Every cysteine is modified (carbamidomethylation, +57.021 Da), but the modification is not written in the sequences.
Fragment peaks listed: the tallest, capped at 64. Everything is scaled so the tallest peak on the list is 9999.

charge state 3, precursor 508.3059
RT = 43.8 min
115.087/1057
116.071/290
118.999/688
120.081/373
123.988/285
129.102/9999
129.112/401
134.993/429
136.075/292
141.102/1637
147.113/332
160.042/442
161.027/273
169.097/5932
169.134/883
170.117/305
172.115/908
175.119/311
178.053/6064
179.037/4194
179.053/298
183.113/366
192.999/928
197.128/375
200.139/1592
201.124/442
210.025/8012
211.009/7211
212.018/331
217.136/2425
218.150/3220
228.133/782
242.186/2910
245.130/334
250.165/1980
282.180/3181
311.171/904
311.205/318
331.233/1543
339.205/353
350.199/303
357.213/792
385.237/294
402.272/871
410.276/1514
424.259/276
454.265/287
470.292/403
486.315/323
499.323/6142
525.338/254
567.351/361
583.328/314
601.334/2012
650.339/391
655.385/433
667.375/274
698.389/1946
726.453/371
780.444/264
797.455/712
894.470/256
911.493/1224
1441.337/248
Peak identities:
218.15  y2
331.23  y3
402.27  y4
499.32  y5
250.17  y5^2
726.45  y7
245.13  b2
486.32  b4
601.33  b5
698.39  b6
797.46  b7
911.49  b8
200.14  y2-H2O
201.12  y2-NH3
385.24  y4-NH3
583.33  b5-H2O
780.44  b7-NH3
894.47  b8-NH3
217.14  a2
282.18  internal-IPA
311.17  internal-PVN
357.21  internal-KLD
410.28  internal-PALK
454.27  internal-KLDP
Rank 1: MLKLDPVNIPALKA (prob. 99%)
Chemical formula: C70H123N17O18S; Precursor error: +0.4 ppm; Cleavages seen: 10 of 13; Source protein: Copine-3 (cpne1, A0A1S3L8E0); Residues: 521-534; Organism: Salmo salar; Stretches of unproven order: M1-L2, K3-L4, K13-A14

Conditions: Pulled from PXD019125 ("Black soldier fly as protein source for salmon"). Species sampled: Salmo salar. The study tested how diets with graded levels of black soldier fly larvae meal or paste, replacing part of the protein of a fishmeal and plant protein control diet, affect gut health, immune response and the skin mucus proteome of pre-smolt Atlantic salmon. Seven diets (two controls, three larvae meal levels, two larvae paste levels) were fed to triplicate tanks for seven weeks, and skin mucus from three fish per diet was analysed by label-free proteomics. Skin mucus soluble protein (20 µg in PBS, pH 8 with ammonium bicarbonate) digested with trypsin overnight; nanoLC (Ultimate 3000) coupled to Q Exactive LC-MS/MS; MaxQuant label-free (MaxLFQ) quantification against salmon proteome. Experimental condition: material: skin mucus; time: 7 weeks of feeding. The protease here was trypsin. How were the spectra acquired? On Q Exactive, using HCD.